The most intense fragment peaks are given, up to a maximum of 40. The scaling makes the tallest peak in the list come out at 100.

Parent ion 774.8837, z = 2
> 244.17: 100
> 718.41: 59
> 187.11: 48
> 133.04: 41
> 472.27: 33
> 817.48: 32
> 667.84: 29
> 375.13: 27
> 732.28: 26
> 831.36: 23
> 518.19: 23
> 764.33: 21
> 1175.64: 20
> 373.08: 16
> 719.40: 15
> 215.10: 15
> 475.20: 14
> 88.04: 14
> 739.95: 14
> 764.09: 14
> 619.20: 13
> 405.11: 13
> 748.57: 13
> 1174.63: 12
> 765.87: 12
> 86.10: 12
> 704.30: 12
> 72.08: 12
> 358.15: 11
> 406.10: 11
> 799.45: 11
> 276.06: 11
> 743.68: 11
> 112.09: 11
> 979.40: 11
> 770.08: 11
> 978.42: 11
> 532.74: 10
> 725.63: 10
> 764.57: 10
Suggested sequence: DVC(+57.02)DELVFVDIPK - high, 99%
Chemical formula: C69H109N15O23S
Monoisotopic mass: 1547.7541 Da
Share of listed intensity explained: 67%
Backbone bonds with an ion: 8 of 12
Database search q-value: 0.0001
Precursor neutral mass: 1547.753 Da
Order not fixed by the main ion series: D1-V2, D4-E5, D10-I11, P12-K13
Matched peaks:
72.08 → imm V
86.10 → imm L/I
88.04 → a1
133.04 → imm C(cam)
187.11 → a2
215.10 → b2
244.17 → y2
276.06 → int C(+57.02)D
375.13 → b3
405.11 → int C(+57.02)DE
472.27 → y4
619.20 → b5
667.84 → y11^2
718.41 → y6
732.28 → b6
765.87 → parent-H2O^2
817.48 → y7
831.36 → b7
978.42 → b8
1174.63 → y10

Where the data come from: The biological material was derived from Haloferax mediterranei ATCC 33500. Digested with trypsin. Fragment ions were generated by CID.